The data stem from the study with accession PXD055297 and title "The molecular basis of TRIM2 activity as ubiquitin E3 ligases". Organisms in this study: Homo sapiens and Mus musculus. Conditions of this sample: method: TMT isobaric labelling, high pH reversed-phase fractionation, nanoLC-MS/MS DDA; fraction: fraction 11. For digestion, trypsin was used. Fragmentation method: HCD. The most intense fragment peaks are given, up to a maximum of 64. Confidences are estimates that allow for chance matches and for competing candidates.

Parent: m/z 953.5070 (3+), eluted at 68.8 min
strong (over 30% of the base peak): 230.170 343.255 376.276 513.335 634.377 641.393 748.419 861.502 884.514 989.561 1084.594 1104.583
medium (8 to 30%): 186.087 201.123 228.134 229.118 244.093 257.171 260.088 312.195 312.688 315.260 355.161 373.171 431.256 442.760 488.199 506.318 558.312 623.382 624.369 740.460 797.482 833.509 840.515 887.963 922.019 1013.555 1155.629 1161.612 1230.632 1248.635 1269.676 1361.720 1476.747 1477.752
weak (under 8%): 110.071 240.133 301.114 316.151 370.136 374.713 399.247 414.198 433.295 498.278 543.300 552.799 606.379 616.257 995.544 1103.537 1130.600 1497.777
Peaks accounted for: {"b4": 748.419, "y2": 513.335, "y1": 376.276, "intact tag": 230.170, "b5": 861.502, "b6": 989.561, "y6": 884.514, "b3": 634.377, "b7": 1104.583, "y3": 641.393, "b1": 343.255, "y8": 1084.594, "y5": 797.482, "b2": 506.318, "y7": 1013.555, "b11 isotope": 1477.752, "b9": 1248.635, "b11": 1476.747, "y3-NH3": 624.369, "y9": 1155.629, "a5": 833.509, "a1": 315.260, "y10": 1269.676, "NI internal": 228.134, "b9-H2O": 1230.632, "y3-H2O": 623.382, "y6++": 442.760, "y3-NH3++": 312.688, "b8": 1161.612, "DGS internal": 260.088, "DGSL internal": 373.171, "SL internal": 201.123, "NA internal": 186.087, "y2++": 257.171, "b10": 1361.720, "QD internal": 244.093, "LD internal": 229.118, "y4": 740.460, "QDG internal": 301.114, "IQDG internal": 414.198, "y12": 1497.777, "y7-H2O": 995.544, "SLD internal": 316.151, "a3": 606.379, "immonium H": 110.071, "y5++": 399.247, "y7-H2O++": 498.278}
Putative IDs: {"[TMT6plex]-IYQNIQDGSLDLNAAESGVQHK[TMT6plex]": "secure"}
Mods: a TMT 6/10/11-plex tag on the N-terminus and a TMT 6/10/11-plex tag on K22 | Theoretical neutral mass: 2857.4976 Da | Bonds covered: 21 of 21 | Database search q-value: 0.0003 | Order not shown by the fragments: none